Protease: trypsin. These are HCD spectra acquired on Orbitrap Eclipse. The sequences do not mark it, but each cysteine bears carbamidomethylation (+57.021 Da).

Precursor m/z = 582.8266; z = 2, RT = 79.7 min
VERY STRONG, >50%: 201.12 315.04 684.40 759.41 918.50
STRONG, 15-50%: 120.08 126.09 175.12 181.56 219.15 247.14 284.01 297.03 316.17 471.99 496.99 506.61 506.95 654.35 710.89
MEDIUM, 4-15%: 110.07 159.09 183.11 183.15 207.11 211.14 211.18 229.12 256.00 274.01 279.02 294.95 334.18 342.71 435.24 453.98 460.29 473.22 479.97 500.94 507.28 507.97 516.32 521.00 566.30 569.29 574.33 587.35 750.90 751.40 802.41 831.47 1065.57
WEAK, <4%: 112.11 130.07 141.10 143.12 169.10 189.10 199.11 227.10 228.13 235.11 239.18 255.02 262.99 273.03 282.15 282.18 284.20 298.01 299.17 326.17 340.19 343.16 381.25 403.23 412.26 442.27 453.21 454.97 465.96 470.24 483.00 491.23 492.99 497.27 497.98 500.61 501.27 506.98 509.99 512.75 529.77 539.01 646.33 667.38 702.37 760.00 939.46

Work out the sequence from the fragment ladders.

Precursor: m/z 582.8266; charge: 2+; neutral mass: 1163.639 Da.

We read the y series from the C-terminus, starting from water plus a proton (19.018):
y1 175.12: +156.10 = R
y3 403.23: +228.11 = possibly D + L/I, or E + V, or M + P (order not shown)
y4 516.32: +113.09 = L/I
y5 587.35: +71.03 = A
y6 684.40: +97.05 = P
y7 831.47: +147.07 = F
y8 918.50: +87.03 = S
y9 1065.57: +147.07 = F
What remains between the final y ion and the whole peptide (MH+)? 99.08 = V

The b series is read from the N-terminus and starts from a proton (1.007):
b2 247.14: +246.13 = possibly F + V (order not shown)
b3 334.18: +87.04 = S

So far the sequence reads VFSFPAL<228.11>R, with masses in place of the unread parts. Each L may be isoleucine.

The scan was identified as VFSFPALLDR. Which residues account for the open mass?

LD weighs 228.111, for the gap of 228.11.
The whole peptide comes to 1163.634 Da, against 1163.639 measured.

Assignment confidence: 99%
Fragment ions: 120.08: imm(F), 175.12: y1, 219.15: a2, 247.14: b2, 282.18: internal-PAL, 316.17: b3-H2O, 334.18: b3, 342.71: y6 2+, 403.23: y3, 516.32: y4, 587.35: y5, 667.38: y6-NH3, 684.40: y6, 831.47: y7, 918.50: y8, 1065.57: y9